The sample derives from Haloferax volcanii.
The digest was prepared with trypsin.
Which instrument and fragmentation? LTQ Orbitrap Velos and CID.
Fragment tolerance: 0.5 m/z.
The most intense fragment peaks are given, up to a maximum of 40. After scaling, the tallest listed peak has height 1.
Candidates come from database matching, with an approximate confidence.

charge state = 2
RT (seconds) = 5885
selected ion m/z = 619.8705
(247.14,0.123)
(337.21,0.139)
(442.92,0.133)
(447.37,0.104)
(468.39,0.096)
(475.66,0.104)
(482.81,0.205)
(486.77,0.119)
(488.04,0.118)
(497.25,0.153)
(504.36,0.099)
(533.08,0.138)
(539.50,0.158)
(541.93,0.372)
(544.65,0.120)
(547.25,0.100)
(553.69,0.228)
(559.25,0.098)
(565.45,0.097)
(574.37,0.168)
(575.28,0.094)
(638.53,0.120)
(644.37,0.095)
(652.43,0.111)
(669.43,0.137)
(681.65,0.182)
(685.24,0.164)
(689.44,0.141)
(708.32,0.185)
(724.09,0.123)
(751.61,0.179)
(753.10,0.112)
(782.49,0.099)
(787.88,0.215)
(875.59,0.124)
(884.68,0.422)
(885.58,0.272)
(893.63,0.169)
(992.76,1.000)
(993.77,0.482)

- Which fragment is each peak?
  y2 +ID at 247.14, y8 at 884.68, y8++ at 442.92, y10++ +PT at 541.93, b6 at 565.45, b7 +S at 652.43, b9 +KL at 893.63, b10 +V at 992.76, b4-H2O at 337.21, b9-H2O at 875.59, y8 13C at 885.58, b10 13C at 993.77

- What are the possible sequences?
  VGPTPLSKLVID
Confidence: 0.99

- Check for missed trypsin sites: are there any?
  Uncut after K8; total 1.